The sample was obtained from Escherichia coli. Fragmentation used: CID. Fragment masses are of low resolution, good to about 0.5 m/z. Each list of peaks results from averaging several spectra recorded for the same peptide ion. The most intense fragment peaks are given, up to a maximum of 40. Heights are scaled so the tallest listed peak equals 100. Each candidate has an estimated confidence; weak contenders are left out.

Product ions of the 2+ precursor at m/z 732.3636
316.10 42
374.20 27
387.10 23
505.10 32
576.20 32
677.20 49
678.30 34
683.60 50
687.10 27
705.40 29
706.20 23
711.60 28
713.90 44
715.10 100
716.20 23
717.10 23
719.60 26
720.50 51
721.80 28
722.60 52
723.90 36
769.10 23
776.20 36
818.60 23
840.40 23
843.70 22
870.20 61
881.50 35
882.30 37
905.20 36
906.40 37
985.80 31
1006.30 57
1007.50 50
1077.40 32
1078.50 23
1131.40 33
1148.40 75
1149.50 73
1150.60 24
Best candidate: WEAATEVTAMINK (0.99)
Chemical formula: C64H102N16O21S; Calculated monoisotopic mass: 1462.7126 Da; Explained intensity: 36%; Bonds covered: 9 of 12; Organism: Escherichia coli
Fragment annotation: y11 at 1148.40, b8-H2O at 870.20, y9 at 1006.30, y6 at 677.20, b2 at 316.10, y7 at 776.20, y8 at 905.20, y10 at 1077.40, y5 at 576.20, y4 at 505.10, y3 at 374.20, b7-H2O at 769.10, y10 isotope at 1078.50, b3 at 387.10